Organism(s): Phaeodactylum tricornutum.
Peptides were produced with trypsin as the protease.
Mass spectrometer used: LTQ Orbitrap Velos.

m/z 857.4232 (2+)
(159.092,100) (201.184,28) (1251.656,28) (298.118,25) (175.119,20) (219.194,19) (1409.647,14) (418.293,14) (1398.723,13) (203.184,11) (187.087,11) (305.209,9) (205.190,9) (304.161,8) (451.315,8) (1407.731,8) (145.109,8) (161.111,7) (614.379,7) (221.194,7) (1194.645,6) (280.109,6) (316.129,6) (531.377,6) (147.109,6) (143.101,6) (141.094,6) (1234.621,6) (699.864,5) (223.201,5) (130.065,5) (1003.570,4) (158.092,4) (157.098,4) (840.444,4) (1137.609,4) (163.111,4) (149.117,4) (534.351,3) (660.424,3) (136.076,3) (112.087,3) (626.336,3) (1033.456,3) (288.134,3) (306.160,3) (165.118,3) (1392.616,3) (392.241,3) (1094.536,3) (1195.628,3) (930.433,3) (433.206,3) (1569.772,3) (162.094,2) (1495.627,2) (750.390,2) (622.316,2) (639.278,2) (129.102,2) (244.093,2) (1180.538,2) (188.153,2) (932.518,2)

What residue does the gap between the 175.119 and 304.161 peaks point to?
The gap comes to 129.042. The residue that fits is glutamate (E), residue mass 129.043.

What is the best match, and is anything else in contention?
* (ac)-SWFGGGSQK(itraq8)EER, probability 99%

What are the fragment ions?
Imm-R-NH3 at 112.087, y1-NH3 at 158.092, Imm-W at 159.092, y1 at 175.119, a2 at 288.134, b2-H2O at 298.118, y2 at 304.161, b2 at 316.129, y3 at 433.206, y9²⁺ at 626.336, y10²⁺ at 699.864, y7 at 1137.609, y8 at 1194.645, y9-NH3 at 1234.621, y9 at 1251.656, y10 at 1398.723